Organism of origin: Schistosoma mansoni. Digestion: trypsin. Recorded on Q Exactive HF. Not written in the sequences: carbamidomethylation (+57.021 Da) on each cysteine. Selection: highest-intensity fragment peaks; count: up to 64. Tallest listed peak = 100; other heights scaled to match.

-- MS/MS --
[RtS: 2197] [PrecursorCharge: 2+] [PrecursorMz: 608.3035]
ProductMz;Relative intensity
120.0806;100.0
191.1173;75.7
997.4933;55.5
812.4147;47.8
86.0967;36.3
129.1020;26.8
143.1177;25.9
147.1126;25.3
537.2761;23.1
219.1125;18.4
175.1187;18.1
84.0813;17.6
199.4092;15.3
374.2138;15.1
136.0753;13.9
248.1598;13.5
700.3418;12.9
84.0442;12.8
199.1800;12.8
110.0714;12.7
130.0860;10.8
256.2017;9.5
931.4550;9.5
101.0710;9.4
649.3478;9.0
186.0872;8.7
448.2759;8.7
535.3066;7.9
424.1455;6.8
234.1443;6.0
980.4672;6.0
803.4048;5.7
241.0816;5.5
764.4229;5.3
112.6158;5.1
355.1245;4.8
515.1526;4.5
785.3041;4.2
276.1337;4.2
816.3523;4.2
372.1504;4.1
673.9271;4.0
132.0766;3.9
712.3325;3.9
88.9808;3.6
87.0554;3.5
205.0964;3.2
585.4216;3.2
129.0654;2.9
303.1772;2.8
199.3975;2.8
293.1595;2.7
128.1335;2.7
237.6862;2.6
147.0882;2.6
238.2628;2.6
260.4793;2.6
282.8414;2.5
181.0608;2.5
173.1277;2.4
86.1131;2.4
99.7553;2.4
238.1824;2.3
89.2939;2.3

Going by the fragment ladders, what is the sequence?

The 2+ precursor at m/z 608.3035 corresponds to a neutral mass of 1214.592 Da.

The y series goes from the C-terminus, and its starting value is water plus a proton (19.018):
y1 147.1126: +128.0948 = K
y2 248.1598: +101.0472 = T
y4 448.2759: +200.1161 = a mass that would fit L/I + S, or T + V
y5 535.3066: +87.0307 = S
y6 649.3478: +114.0412 = N
y7 812.4147: +163.0669 = Y
y9 997.4933: +185.0786 = a mass that would fit A + N, or G + Q
Last y ion to MH+: 218.11 = a mass that would fit A + F

b series, N-terminal residue first, counted from a proton (1.007):
b2 219.1125: +218.1052 = a mass that would fit A + F
b3 276.1337: +57.0212 = G

b 276.1337 plus y 812.4147 differs from the neutral mass plus two protons by 128.06 = Q

Putting the steps together: <gap 218.1052>GQYNS<gap 200.1161>TK. This is not a full sequence.

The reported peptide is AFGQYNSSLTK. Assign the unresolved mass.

- AF: calculated 218.106, observed 218.1052
- SL: calculated 200.116, observed 200.1161
The peptide's calculated mass is 1214.593 Da.

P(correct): 0.99
Fragment annotation: 120.0806 imm. F | 191.1173 a2 | 997.4933 y9 | 812.4147 y7 | 86.0967 imm. L/I | 129.1020 y1-H2O | 147.1126 y1 | 219.1125 b2 | 84.0813 imm. K-NH3 | 136.0753 imm. Y | 248.1598 y2 | 84.0442 imm. Q-NH3 | 130.0860 y1-NH3 | 101.0710 imm. Q | 649.3478 y6 | 186.0872 internal GQ | 448.2759 y4 | 535.3066 y5 | 980.4672 y9-NH3 | 276.1337 b3 | 87.0554 imm. N | 205.0964 internal FG